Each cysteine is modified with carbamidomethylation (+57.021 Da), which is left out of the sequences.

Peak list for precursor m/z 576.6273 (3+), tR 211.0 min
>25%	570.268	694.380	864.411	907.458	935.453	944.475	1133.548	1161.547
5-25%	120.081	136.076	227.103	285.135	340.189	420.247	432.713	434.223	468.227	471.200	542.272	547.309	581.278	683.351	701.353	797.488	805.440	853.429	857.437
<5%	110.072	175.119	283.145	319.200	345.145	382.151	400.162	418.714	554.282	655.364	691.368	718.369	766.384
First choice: HFDAVLTSYFLDTAK (confidence 99%)
Modifications: none
Molecular formula: C81H118N18O24
Theoretical neutral mass: 1726.8566 Da
Mass error: +2.0 ppm
Cleavages seen: 11 of 14
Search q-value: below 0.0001
Measured neutral mass: 1726.860 Da
Fragment matches: {"570.268": "b5", "694.380": "y6", "944.475": "y8", "857.437": "y7", "471.200": "b4", "683.351": "b6", "547.309": "y5", "136.076": "imm Y", "542.272": "a5", "434.223": "y4", "853.429": "b8-H2O", "120.081": "imm F", "285.135": "b2", "766.384": "b7-H2O", "110.072": "imm H", "319.200": "y3", "400.162": "b3", "382.151": "b3-H2O"}

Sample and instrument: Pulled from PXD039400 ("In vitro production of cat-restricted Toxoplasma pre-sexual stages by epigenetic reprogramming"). The study's record names Homo sapiens and Toxoplasma gondii RH. Recorded for this sample: strain: RH AP2XII-1 mAID / AP2XI-2 mAID; material: infected human foreskin fibroblast cells; genotype: AP2XII-1 and AP2XI-2 conditional double knockdown (auxin-inducible degron); treatment: indole-3-acetic acid (AP2 depletion); time: 48 h; medium: DMEM with 10% fetal bovine serum. Enzyme used for proteolysis: trypsin. Mass spectrometer used: Q Exactive HF.